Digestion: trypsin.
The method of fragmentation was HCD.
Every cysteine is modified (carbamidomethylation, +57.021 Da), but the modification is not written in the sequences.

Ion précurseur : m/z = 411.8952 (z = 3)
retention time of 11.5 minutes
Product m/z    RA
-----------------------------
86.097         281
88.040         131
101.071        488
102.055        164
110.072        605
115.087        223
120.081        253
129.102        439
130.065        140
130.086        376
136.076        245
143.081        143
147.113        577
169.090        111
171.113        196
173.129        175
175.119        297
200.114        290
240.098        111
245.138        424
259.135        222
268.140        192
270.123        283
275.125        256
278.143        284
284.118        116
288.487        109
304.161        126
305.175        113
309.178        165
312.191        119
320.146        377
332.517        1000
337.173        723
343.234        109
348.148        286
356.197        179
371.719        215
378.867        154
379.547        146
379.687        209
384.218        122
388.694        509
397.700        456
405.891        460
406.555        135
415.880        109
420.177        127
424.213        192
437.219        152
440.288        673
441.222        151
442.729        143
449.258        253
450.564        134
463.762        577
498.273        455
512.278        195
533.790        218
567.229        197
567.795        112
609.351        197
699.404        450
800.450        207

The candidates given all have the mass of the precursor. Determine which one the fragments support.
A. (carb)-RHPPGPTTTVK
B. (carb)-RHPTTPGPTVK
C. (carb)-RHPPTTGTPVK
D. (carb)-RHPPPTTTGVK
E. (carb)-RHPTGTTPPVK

E
b and y ions matched in the spectrum: 6 for A, 8 for B, 7 for C, 6 for D and 11 for E.

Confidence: 0.99
Annotated peaks: 110.072 -> imm. H; 129.102 -> y1-H2O; 130.086 -> y1-NH3; 147.113 -> y1; 169.090 -> b2^2; 200.114 -> b1; 259.135 -> b4-H2O^2; 268.140 -> b4^2; 309.178 -> a2; 320.146 -> b2-NH3; 337.173 -> b2; 343.234 -> y3; 388.694 -> b7-H2O^2; 397.700 -> b7^2; 405.891 -> precursor-H2O^3; 437.219 -> b8-H2O^2; 440.288 -> y4; 449.258 -> y9^2; 699.404 -> y7; 800.450 -> y8